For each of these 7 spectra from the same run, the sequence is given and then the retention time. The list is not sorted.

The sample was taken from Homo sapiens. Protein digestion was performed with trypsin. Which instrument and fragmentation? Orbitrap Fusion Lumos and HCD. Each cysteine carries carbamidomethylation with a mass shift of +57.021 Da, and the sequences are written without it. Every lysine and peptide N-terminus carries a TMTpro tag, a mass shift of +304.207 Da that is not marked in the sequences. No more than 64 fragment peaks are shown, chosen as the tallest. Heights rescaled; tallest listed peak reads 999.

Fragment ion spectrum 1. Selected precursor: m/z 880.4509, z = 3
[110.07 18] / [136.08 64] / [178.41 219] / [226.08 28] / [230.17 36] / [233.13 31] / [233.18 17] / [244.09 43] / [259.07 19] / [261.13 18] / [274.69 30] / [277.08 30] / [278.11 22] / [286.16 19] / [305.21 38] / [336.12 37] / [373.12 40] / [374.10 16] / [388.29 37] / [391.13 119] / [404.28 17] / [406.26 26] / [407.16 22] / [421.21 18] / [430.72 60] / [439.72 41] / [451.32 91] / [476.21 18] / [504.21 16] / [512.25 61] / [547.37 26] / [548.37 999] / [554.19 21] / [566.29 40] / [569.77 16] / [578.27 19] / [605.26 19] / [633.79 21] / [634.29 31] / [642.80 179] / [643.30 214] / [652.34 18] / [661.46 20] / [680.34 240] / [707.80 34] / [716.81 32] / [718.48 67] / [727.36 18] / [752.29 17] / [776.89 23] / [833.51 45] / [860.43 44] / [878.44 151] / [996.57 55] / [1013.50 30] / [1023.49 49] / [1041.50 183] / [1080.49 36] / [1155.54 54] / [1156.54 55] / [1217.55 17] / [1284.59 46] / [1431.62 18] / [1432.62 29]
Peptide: TCNPTYNEM[+15.9949]LVYDGIPK
ID confidence: 0.99
Other candidates: none in contention
Fragment assignments: 136.08 (Imm-Y), 226.08 (internal-NE-H2O), 233.13 (internal-M[+15.9949]L-CO), 244.09 (internal-NE), 259.07 (internal-EM[+15.9949]-H2O), 261.13 (internal-M[+15.9949]L), 274.69 (y2^2), 277.08 (internal-EM[+15.9949]), 278.11 (internal-YN), 305.21 (cleaved tag), 336.12 (internal-YDG), 373.12 (internal-NEM[+15.9949]-H2O), 391.13 (internal-NEM[+15.9949]), 406.26 (b1), 407.16 (internal-YNE), 451.32 (y1), 476.21 (internal-NPTY), 504.21 (internal-NEM[+15.9949]L), 548.37 (y2), 554.19 (internal-YNEM[+15.9949]), 566.29 (b2), 605.26 (internal-PTYNE), 652.34 (a3), 661.46 (y3), 680.34 (b3), 718.48 (y4), 752.29 (internal-PTYNEM[+15.9949]), 833.51 (y5), 860.43 (b5-H2O), 878.44 (b5), 996.57 (y6), 1013.50 (a6), 1023.49 (b6-H2O), 1041.50 (b6), 1155.54 (b7), 1156.54 (b7 13C), 1284.59 (b8), 1431.62 (b9), 1432.62 (b9 13C)
tR = 45.0 min

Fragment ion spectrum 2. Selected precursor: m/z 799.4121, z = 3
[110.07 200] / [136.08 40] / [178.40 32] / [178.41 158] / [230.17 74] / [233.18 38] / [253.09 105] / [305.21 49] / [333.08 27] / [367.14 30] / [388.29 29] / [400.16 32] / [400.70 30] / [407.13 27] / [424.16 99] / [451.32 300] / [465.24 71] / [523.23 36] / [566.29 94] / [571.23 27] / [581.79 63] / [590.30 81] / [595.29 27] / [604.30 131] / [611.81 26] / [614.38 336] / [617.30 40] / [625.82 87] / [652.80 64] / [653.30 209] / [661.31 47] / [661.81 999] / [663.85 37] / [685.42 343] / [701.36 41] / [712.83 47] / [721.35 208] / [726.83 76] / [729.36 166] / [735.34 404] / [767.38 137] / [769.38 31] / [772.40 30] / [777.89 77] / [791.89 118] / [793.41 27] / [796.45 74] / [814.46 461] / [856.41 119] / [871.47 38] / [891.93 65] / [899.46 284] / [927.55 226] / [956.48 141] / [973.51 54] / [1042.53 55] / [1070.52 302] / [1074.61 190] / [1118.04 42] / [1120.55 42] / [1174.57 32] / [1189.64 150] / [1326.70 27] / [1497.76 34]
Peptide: CTYAVGNHDFIEAYK
ID confidence: 0.99
Other candidates: none in contention
Fragment assignments: 110.07 (Imm-H), 136.08 (Imm-Y), 253.09 (internal-HD), 305.21 (cleaved tag), 367.14 (internal-NHD), 400.16 (internal-HDF), 424.16 (internal-GNHD), 451.32 (y1), 465.24 (b1), 566.29 (b2), 595.29 (b8-H2O^2), 604.30 (b8^2), 614.38 (y2), 652.80 (b9-H2O^2), 653.30 (b9-NH3^2), 661.81 (b9^2), 663.85 (y8^2), 685.42 (y3), 701.36 (a3), 726.83 (b10-NH3^2), 729.36 (b3), 735.34 (b10^2), 791.89 (b11^2), 793.41 (precursor-H2O^3), 796.45 (y4-H2O), 814.46 (y4), 856.41 (b12^2), 871.47 (a5), 891.93 (b13^2), 899.46 (b5), 927.55 (y5), 956.48 (b6), 1042.53 (a7), 1070.52 (b7), 1074.61 (y6), 1189.64 (y7), 1326.70 (y8), 1497.76 (y10)
tR = 34.7 min

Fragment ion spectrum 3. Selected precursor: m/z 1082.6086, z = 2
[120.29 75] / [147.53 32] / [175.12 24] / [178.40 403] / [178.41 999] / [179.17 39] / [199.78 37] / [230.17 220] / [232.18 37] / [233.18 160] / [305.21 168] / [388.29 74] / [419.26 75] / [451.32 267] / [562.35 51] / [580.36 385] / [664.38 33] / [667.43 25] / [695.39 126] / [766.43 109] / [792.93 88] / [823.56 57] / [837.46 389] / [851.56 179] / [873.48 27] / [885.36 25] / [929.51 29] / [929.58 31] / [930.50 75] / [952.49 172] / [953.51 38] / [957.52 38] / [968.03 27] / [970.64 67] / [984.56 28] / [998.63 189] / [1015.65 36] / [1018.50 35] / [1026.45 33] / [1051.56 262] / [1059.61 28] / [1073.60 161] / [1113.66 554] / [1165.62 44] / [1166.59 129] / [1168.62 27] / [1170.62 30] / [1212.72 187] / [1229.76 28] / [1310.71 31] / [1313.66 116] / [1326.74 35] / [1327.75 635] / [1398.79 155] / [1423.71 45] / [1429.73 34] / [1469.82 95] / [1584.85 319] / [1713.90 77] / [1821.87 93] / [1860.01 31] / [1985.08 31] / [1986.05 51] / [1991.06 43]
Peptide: NKFDVDAADEK
ID confidence: 0.99
Other candidates: none in contention
Fragment assignments: 305.21 (cleaved tag), 419.26 (b1), 451.32 (y1), 562.35 (y2-H2O), 580.36 (y2), 664.38 (b6^2), 695.39 (y3), 766.43 (y4), 792.93 (b9^2), 823.56 (a2), 837.46 (y5), 851.56 (b2), 873.48 (y10^2), 952.49 (y6), 970.64 (a3), 998.63 (b3), 1051.56 (y7), 1073.60 (precursor-H2O^2), 1113.66 (b4), 1166.59 (y8), 1212.72 (b5), 1310.71 (b6-NH3), 1313.66 (y9), 1327.75 (b6), 1398.79 (b7), 1469.82 (b8), 1584.85 (b9), 1713.90 (b10)
tR = 21.9 min

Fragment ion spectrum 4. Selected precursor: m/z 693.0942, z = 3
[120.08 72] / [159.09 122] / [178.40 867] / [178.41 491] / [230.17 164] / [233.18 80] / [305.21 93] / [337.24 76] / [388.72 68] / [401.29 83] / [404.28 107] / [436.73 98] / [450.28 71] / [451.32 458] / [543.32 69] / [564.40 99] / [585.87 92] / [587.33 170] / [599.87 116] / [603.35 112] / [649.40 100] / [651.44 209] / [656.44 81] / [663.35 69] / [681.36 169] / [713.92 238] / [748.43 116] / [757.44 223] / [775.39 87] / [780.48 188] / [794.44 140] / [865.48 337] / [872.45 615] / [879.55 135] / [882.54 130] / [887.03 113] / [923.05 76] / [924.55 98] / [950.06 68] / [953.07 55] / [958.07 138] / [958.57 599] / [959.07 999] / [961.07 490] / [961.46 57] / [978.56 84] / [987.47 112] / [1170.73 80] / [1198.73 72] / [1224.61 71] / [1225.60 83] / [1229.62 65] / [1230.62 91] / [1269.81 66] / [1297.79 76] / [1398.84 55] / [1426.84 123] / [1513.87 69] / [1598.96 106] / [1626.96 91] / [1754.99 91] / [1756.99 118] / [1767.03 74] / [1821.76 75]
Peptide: VIRPEWIVESIK
ID confidence: 0.99
Other candidates: none in contention
Fragment assignments: 159.09 (Imm-W), 305.21 (cleaved tag), 337.24 (b3^2), 404.28 (b1), 450.28 (b5^2), 451.32 (y1), 543.32 (b6^2), 564.40 (y2), 599.87 (b7^2), 649.40 (b8^2), 651.44 (y3), 656.44 (b3-NH3), 713.92 (b9^2), 748.43 (b10-H2O^2), 757.44 (b10^2), 780.48 (y4), 879.55 (y5), 882.54 (b5-NH3), 1170.73 (a7), 1198.73 (b7), 1269.81 (a8), 1297.79 (b8), 1398.84 (a9), 1426.84 (b9), 1513.87 (b10), 1598.96 (a11), 1626.96 (b11)
tR = 71.8 min

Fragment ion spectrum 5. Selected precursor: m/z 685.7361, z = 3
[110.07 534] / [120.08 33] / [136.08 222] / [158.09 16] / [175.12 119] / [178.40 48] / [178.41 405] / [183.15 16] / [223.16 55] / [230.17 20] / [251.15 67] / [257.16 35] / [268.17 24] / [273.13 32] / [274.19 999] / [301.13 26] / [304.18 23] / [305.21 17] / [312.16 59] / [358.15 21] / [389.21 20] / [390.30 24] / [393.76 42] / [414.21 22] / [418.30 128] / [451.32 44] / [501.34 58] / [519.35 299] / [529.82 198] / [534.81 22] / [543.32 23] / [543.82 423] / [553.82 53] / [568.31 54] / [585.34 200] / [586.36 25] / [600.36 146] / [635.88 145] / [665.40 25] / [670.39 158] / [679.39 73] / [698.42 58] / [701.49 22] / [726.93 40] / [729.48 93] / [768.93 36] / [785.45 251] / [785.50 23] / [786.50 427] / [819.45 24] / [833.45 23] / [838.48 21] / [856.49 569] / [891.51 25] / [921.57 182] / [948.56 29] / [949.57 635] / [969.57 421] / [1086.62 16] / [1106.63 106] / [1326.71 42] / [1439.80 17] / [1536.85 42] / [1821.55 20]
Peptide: LTPLGYHLASLPVDVR
ID confidence: 0.99
Other candidates: none in contention
Fragment assignments: 110.07 (Imm-H), 136.08 (Imm-Y), 158.09 (y1-NH3), 175.12 (y1), 223.16 (internal-HL-CO), 251.15 (internal-HL), 257.16 (y2-NH3), 268.17 (internal-PLG), 273.13 (internal-YH-CO), 274.19 (y2), 301.13 (internal-YH), 305.21 (cleaved tag), 312.16 (internal-PVD), 358.15 (internal-GYH), 389.21 (y3), 390.30 (a1), 414.21 (internal-YHL), 418.30 (b1), 501.34 (b2-H2O), 519.35 (b2), 534.81 (b7-H2O^2), 543.82 (b7^2), 553.82 (y10^2), 568.31 (y5-NH3), 585.34 (y5), 600.36 (b8^2), 635.88 (b9^2), 670.39 (b10-H2O^2), 679.39 (b10^2), 698.42 (y6), 701.49 (a4), 726.93 (b11-H2O^2), 729.48 (b4), 768.93 (y14^2), 785.45 (y7), 786.50 (b5), 819.45 (y15^2), 838.48 (y8-H2O), 856.49 (y8), 891.51 (b14^2), 921.57 (a6), 949.57 (b6), 969.57 (y9), 1086.62 (b7), 1106.63 (y10), 1326.71 (y12), 1439.80 (y13), 1536.85 (y14)
tR = 69.1 min

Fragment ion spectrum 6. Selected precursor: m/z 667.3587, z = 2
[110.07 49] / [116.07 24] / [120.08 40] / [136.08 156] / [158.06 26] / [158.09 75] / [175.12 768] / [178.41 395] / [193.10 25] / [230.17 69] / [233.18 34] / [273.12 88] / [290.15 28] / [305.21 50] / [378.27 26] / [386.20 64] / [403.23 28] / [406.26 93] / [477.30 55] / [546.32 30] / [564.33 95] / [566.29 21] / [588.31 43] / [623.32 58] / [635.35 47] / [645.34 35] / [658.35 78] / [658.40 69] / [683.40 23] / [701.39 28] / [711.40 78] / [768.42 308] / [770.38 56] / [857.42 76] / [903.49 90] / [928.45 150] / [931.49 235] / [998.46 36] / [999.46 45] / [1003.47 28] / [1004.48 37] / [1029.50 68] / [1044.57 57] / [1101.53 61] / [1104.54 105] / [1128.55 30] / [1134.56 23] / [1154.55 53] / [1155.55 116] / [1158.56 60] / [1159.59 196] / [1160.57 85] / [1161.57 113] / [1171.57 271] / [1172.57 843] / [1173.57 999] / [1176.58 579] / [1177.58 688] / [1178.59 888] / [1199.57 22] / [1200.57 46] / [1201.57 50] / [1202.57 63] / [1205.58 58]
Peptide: TASFGYLDR
ID confidence: 0.99
Other candidates: none in contention
Fragment assignments: 120.08 (Imm-F), 136.08 (Imm-Y), 158.09 (y1-NH3), 175.12 (y1), 273.12 (y2-NH3), 290.15 (y2), 305.21 (cleaved tag), 378.27 (a1), 386.20 (y3-NH3), 403.23 (y3), 406.26 (b1), 477.30 (b2), 546.32 (b3-H2O), 564.33 (b3), 566.29 (y4), 623.32 (y5), 658.35 (precursor-H2O^2), 683.40 (a4), 711.40 (b4), 768.42 (b5), 770.38 (y6), 857.42 (y7), 903.49 (a6), 928.45 (y8), 931.49 (b6), 1044.57 (b7), 1159.59 (b8)
tR = 22.8 min

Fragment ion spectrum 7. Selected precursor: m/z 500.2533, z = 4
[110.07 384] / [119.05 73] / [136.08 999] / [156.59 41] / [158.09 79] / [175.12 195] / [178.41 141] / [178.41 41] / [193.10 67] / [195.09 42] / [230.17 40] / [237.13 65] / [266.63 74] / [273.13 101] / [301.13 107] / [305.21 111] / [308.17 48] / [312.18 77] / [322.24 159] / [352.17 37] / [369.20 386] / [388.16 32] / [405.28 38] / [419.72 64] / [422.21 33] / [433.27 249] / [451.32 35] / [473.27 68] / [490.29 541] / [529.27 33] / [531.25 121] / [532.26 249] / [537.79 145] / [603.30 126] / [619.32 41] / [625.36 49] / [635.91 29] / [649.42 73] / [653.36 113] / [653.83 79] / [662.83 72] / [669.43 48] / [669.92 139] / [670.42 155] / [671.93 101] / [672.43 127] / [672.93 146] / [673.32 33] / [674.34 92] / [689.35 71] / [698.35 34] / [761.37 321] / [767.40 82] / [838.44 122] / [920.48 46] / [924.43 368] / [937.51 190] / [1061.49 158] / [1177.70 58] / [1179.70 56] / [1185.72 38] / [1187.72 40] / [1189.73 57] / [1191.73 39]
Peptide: QGYNAVHYSAAYGHR
ID confidence: 0.99
Other candidates: none in contention
Fragment assignments: 110.07 (Imm-H), 136.08 (Imm-Y), 156.59 (y2^2), 158.09 (y1-NH3), 175.12 (y1), 195.09 (internal-GH), 237.13 (internal-VH), 266.63 (y4^2), 273.13 (internal-HY-CO), 301.13 (internal-HY), 305.21 (cleaved tag), 308.17 (internal-AVH), 312.18 (y2), 352.17 (y3-NH3), 369.20 (y3), 388.16 (internal-HYS), 405.28 (a1), 422.21 (internal-NAVH), 433.27 (b1), 473.27 (b2-NH3), 490.29 (b2), 529.27 (b7-NH3^2), 531.25 (y9^2), 532.26 (y4), 537.79 (b7^2), 603.30 (y5), 619.32 (b8^2), 625.36 (a3), 653.36 (b3), 653.83 (b9-H2O^2), 662.83 (b9^2), 673.32 (y12^2), 674.34 (y6), 689.35 (b10-H2O^2), 698.35 (b10^2), 761.37 (y7), 767.40 (b4), 838.44 (b5), 920.48 (b6-NH3), 924.43 (y8), 937.51 (b6), 1061.49 (y9)
tR = 7.9 min